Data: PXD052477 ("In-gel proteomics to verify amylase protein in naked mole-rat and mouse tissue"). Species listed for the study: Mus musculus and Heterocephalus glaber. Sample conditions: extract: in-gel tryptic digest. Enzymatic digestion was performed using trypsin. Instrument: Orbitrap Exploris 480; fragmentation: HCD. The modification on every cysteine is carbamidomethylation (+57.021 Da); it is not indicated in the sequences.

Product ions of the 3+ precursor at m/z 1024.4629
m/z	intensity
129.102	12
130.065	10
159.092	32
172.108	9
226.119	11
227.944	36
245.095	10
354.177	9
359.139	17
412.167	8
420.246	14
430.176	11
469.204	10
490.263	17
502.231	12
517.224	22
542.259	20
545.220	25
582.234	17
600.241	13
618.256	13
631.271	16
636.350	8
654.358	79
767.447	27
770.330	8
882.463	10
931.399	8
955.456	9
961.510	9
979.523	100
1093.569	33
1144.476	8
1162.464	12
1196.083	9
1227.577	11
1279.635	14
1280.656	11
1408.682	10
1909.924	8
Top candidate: STSGPGMPM(+15.99)NWPQFEEWNPDLPHTTAK [90%]
Modified residues: oxidation on M9
Formula: C136H195N35O43S2
Theoretical neutral mass: 3070.3589 Da
Mass error: +2.6 ppm
Backbone bonds with an ion: 10 of 26
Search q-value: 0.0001
Precursor neutral mass: 3070.367 Da
Order taken from the database: S1-M7, P8-W11, P12-E15, P22-H23, T24-K27
Peaks accounted for: 420.246 -> y4; 654.358 -> y6 +PH; 767.447 -> y7 +L; 882.463 -> y8 +D; 979.523 -> y9 +P; 490.263 -> y9++; 1093.569 -> y10 +N; 1279.635 -> y11 +W; 1408.682 -> y12 +E; 1909.924 -> y16; 955.456 -> y16++; 1227.577 -> y20++; 618.256 -> b7; 1162.464 -> b11; 129.102 -> y1-H2O; 636.350 -> y6-H2O; 961.510 -> y9-H2O; 469.204 -> b6-H2O; 600.241 -> b7-H2O; 1144.476 -> b11-H2O; 226.119 -> internal PQ; 245.095 -> internal PM(+15.99); 359.139 -> internal PM(+15.99)N; 430.176 -> internal EWN; 502.231 -> internal PQFE; 545.220 -> internal PM(+15.99)NW; 631.271 -> internal PQFEE; 770.330 -> internal PM(+15.99)NWPQ; 159.092 -> immonium W